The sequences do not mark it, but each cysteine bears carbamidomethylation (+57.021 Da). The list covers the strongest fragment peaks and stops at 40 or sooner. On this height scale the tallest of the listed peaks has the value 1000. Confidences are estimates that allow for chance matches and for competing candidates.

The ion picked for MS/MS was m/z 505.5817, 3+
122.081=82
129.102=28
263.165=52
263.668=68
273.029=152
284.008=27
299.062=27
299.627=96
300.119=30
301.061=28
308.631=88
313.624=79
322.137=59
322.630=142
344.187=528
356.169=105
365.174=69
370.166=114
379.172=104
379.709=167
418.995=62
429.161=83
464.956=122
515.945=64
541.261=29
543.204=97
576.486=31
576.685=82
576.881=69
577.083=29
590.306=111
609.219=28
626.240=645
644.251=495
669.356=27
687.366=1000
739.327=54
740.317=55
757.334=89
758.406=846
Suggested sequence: PSDENTIAPSEVQK (99%)
Chemical formula: C63H103N17O26
Theoretical neutral mass: 1513.7260 Da
Mass error: -1.8 ppm
Share of listed intensity explained: 68%
From protein: Liprin-beta-1 (PPFIBP1, Q86W92)
Residues: 793-806
Species: Homo sapiens
Measured neutral mass: 1513.723 Da
Residues whose order the peaks leave open: P1-D3, P9-K14
Annotated peaks: 129.10 y(1)-H2O; 300.12 b(3); 344.19 y(6)^2; 379.71 y(7)^2; 429.16 b(4); 541.26 internal PSEVQ; 543.20 b(5); 626.24 b(6)-H2O; 644.25 b(6); 669.36 y(6)-H2O; 687.37 y(6); 739.33 b(7)-H2O; 757.33 b(7); 758.41 y(7)

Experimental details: Sample origin: Homo sapiens. Enzymatic digestion was performed using trypsin. MS2 fragmentation method: HCD.